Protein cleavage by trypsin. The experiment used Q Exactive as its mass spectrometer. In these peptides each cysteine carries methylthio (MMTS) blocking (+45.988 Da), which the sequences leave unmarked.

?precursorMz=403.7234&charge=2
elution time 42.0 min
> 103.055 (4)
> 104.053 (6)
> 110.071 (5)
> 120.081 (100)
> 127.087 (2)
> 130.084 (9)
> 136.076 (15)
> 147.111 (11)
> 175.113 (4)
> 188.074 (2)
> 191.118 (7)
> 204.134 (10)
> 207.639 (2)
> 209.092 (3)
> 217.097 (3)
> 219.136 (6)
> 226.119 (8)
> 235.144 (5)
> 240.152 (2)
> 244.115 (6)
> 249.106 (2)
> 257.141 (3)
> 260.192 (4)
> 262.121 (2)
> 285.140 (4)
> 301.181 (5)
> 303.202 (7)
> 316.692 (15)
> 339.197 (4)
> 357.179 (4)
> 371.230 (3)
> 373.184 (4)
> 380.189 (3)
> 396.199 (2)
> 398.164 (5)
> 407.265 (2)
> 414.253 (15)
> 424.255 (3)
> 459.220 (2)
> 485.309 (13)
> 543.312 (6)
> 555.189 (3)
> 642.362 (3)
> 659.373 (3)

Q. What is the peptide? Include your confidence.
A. FNELVGK
P(correct): 95%

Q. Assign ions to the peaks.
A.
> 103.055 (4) unassigned
> 104.053 (6) unassigned
> 110.071 (5) unassigned
> 120.081 (100) F immonium
> 127.087 (2) unassigned
> 130.084 (9) y1-NH3
> 136.076 (15) unassigned
> 147.111 (11) y1
> 175.113 (4) unassigned
> 188.074 (2) unassigned
> 191.118 (7) unassigned
> 204.134 (10) y2
> 207.639 (2) unassigned
> 209.092 (3) unassigned
> 217.097 (3) unassigned
> 219.136 (6) unassigned
> 226.119 (8) unassigned
> 235.144 (5) unassigned
> 240.152 (2) unassigned
> 244.115 (6) unassigned
> 249.106 (2) unassigned
> 257.141 (3) unassigned
> 260.192 (4) unassigned
> 262.121 (2) b2
> 285.140 (4) unassigned
> 301.181 (5) unassigned
> 303.202 (7) y3
> 316.692 (15) unassigned
> 339.197 (4) unassigned
> 357.179 (4) internal NEL
> 371.230 (3) unassigned
> 373.184 (4) unassigned
> 380.189 (3) unassigned
> 396.199 (2) unassigned
> 398.164 (5) unassigned
> 407.265 (2) unassigned
> 414.253 (15) unassigned
> 424.255 (3) unassigned
> 459.220 (2) unassigned
> 485.309 (13) unassigned
> 543.312 (6) unassigned
> 555.189 (3) unassigned
> 642.362 (3) unassigned
> 659.373 (3) y6

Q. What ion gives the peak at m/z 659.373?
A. Ion: y6. m/z: 659.373. Corresponds to the last 6 residues (NELVGK), charge 1+.

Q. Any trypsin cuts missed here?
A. It has none.